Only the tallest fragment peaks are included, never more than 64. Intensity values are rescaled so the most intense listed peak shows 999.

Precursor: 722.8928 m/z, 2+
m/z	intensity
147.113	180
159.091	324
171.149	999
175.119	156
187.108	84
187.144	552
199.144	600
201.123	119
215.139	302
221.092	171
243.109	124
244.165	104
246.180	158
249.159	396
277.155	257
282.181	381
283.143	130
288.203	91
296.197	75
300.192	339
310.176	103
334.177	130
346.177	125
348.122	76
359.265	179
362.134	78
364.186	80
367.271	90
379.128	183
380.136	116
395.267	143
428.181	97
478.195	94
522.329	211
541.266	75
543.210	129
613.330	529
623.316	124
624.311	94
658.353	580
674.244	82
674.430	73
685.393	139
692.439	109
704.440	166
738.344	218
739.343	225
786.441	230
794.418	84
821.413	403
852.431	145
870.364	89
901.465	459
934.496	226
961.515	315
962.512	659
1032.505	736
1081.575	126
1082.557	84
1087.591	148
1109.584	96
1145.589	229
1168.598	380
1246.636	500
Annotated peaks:
* 147.113 = y1
* 171.149 = a2
* 199.144 = b2
* 246.180 = y2
* 282.181 = b3-H2O
* 300.192 = b3
* 346.177 = TLM internal
* 348.122 = MDT internal
* 359.265 = y3
* 395.267 = b4-H2O
* 428.181 = TYY internal
* 522.329 = y4
* 541.266 = TYYL internal
* 543.210 = DTYY internal
* 685.393 = y5
* 786.441 = y6
* 901.465 = y7
* 1032.505 = y8
* 1145.589 = y9
* 1246.636 = y10
Leading candidate: VVTLMDTYYLVK, probability 99%
Chemical formula: C68H109N13O19S; Precursor error: +1.9 ppm; Share of listed intensity explained: 41%; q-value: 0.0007; Organism: Rattus norvegicus; Observed mass: 1443.771 Da; Stretches of unproven order: none

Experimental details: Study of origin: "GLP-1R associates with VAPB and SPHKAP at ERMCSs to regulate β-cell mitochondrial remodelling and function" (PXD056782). In terms of species, the sample is from Rattus norvegicus. The peptides come from proteins digested with trypsin. Which instrument and fragmentation? Q Exactive and HCD.